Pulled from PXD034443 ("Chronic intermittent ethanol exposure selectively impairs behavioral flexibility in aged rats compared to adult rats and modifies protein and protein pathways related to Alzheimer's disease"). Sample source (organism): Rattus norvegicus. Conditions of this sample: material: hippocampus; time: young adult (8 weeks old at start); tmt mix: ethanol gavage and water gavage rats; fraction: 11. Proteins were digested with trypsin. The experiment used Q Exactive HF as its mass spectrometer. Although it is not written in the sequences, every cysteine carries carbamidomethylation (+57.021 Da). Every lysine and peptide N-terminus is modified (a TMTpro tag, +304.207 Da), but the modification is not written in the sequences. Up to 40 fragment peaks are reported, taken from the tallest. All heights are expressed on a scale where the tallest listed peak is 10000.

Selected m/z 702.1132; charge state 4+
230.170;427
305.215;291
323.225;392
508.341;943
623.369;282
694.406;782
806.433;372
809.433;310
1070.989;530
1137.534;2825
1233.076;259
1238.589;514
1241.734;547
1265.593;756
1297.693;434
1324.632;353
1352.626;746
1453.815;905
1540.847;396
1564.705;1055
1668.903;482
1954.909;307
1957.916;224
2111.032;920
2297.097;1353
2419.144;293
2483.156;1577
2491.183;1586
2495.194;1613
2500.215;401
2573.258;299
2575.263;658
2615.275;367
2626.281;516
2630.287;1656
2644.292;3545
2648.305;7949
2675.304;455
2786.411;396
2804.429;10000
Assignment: SREESEDQSPDKDADGK
Match probability: 99%
Alternative assignments: n/a
Modified residues: only the fixed ones | Molecular formula: C97[13C]21H192N26[15N]6O45 | Calculated mass: 2804.4246 Da | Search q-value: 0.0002 | From protein: Bromodomain PHD finger transcription factor (Bptf, A0A8I5ZVH2) | Residues: 605-621 | Neutral mass: 2804.424 Da | Stretches of unproven order: S1-E4, S5-D7, P10-D11, G16-K17
Fragment assignments: 1137.534 b7 | 1564.705 b11 | 508.341 y2 | 2111.032 y14-H2O | 1453.815 y8 | 694.406 y4 | 1265.593 b8 | 1352.626 b9 | 1241.734 y6 | 1668.903 y10 | 1540.847 y9 | 806.433 b4 | 1324.632 a9 | 809.433 y5 | 305.215 tag ion | 623.369 y3